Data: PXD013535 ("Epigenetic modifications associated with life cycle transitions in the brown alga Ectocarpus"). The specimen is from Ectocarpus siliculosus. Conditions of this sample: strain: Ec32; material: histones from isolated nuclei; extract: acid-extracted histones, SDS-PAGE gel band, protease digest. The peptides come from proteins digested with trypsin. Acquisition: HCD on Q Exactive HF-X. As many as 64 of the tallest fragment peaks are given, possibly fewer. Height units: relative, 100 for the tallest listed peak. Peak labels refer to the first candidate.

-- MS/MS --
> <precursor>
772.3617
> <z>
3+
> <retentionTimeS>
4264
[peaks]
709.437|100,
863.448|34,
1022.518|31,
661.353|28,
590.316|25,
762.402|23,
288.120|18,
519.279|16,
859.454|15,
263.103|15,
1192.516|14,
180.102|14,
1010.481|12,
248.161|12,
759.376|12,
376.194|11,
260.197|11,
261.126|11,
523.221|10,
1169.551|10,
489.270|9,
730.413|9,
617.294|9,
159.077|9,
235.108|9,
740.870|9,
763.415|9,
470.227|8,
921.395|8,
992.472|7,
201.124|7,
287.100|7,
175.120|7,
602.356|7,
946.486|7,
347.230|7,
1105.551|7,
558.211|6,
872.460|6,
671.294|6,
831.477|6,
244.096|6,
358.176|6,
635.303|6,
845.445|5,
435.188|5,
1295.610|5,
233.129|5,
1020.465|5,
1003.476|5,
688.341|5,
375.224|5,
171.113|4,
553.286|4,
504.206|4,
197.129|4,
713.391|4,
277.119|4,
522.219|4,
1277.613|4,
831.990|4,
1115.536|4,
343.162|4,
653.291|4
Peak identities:
mz,ion
159.077,b_2
248.161,y_2
287.100,GGGD internal
288.120,b_3
343.162,AGDV internal
347.230,y_3
435.188,b_4
504.206,b_5-H2O
519.279,y_5
522.219,b_5
553.286,y_11-H2O(2+)
590.316,y_6
617.294,b_6-H2O
635.303,b_6
661.353,y_7
762.402,y_8
845.445,y_9-H2O
863.448,y_9
921.395,b_10
946.486,y_10-CH4SO
992.472,y_10-H2O
1010.481,y_10
1020.465,b_11
1105.551,y_11-H2O
1192.516,b_13
1277.613,y_13-H2O
1295.610,y_13
ID: TGEFSLGGGDVGDLM[Oxidation]TTAAGDVTK
Assignment confidence: high
Formula: C96H155N25O39S
Calculated mass: 2314.0635 Da
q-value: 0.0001
Protein match: NAD(P)-binding domain-containing protein (Esi_0444_0006, D7G1A3)
Observed mass: 2314.063 Da
Likely co-fragmented peptide: FDLM[Oxidation]YEQLNDLK, 2+, precursor 772.87. Ions: y_2 260.197, b_2 263.103, y_3 375.224, y_4 489.270, b_4 523.221, y_5 602.356, y_6 730.413, y_7 859.454, y_8 1022.518, y_9 1169.551